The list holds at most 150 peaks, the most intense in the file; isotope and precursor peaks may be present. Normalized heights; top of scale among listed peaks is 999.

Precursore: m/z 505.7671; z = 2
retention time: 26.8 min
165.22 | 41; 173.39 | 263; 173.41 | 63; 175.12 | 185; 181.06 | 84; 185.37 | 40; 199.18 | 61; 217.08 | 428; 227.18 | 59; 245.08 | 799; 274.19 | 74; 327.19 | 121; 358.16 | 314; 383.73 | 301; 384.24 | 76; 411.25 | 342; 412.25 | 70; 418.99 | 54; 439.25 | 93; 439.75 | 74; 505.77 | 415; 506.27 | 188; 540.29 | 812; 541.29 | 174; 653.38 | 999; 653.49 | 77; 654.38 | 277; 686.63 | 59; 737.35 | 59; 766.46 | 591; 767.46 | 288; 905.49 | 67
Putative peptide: DQ(deam)LLEHVR (prob. 98%)
Chemical formula: C43H71N13O15; Calculated mass: 1009.5193 Da; Intensity explained: 90%; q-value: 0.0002; Observed mass: 1009.520 Da
Explained peaks:
ion	m/z
y5	653.38
y4	540.29
b2	245.08
y6	766.46
a2	217.08
precursor 2+	505.77
y3	411.25
b3	358.16
y6 2+	383.73
y6 M+1	767.46
y5 M+1	654.38
precursor 2+ M+1	506.27
y1	175.12
y4 M+1	541.29
y5 2+	327.19
y7-H2O 2+	439.25
y6 2+ M+1	384.24
y2	274.19
y7-H2O 2+ M+1	439.75
y3 M+1	412.25
int(LL-CO)	199.18
int(LL)	227.18
b6	737.35

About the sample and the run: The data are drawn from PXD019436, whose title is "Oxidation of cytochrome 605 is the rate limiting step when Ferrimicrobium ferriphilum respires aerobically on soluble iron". The specimen is from Ferrimicrobium acidiphilum DSM 19497. Recorded for this sample: run type: fraction series; strain: DSM 19497; material: cells; fraction: basic reverse phase fraction 03. The protein sample was treated with trypsin for digestion. Mass spectrometer: Orbitrap Fusion. Fragmentation method: HCD.